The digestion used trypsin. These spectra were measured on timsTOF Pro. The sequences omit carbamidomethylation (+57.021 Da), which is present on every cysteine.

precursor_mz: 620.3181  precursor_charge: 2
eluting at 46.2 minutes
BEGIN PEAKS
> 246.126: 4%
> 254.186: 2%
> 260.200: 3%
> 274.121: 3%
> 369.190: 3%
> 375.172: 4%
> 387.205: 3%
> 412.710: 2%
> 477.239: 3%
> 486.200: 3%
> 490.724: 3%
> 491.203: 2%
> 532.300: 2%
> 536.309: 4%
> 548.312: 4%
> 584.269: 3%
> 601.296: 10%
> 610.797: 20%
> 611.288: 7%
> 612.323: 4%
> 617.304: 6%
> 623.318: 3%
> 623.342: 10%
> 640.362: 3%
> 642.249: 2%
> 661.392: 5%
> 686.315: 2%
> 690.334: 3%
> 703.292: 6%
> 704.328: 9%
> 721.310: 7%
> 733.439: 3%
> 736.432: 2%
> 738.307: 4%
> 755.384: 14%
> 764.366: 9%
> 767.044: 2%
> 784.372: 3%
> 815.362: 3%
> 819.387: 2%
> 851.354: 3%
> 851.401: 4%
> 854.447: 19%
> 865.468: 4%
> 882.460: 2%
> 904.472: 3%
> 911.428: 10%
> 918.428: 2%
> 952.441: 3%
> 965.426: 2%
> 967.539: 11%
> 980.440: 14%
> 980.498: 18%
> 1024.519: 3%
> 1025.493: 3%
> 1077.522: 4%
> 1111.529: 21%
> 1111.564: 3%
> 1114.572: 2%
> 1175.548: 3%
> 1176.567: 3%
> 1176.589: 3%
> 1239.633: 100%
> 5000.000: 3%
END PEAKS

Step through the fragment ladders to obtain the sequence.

With m/z 620.3181 and charge 2+, the precursor has a neutral mass of 1238.622 Da.

From the C-terminus, the y series, with water plus one proton (19.018) as its origin:
y2 260.200: +241.182 = a gap that could be K + L/I
y4 536.309: +276.109 = a gap that could be E + F
y5 623.342: +87.033 = S
y6 736.432: +113.090 = L/I
y7 865.468: +129.036 = E
y8 980.498: +115.030 = D
y9 1111.529: +131.031 = M
MH+ - last y ion: 128.10 = K

b series from the N-terminal end, starting value H+ (1.007):
b 375.172: +374.165 = a stretch of undetermined residues
b 617.304: +242.132 = a gap that could be E + L/I, or K + N
b 704.328: +87.024 = S
b 851.401: +147.073 = F
b 980.440: +129.039 = E
How far from the last b ion to MH+ minus water? 241.18 = a gap that could be K + L/I

Putting the steps together: KMDELSFE[gap 241.182]. This is not a full sequence. Read L as L or I.

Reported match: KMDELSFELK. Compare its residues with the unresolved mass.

LK weighs 241.179, for the gap of 241.182.
Its calculated mass is 1238.622 Da, and the precursor gives 1238.622.

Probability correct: 99%
What each peak is:
ion	m/z
precursor	1239.633
y9	1111.529
y8	980.498
b8	980.440
y5	623.342
b6	704.328
b5	617.304
b7	851.401
y4	536.309
b3	375.172
y7	865.468
b8++	490.724
b4-H2O	486.200
y2	260.200
internal ELSF	477.239
y6	736.432
b6-H2O	686.315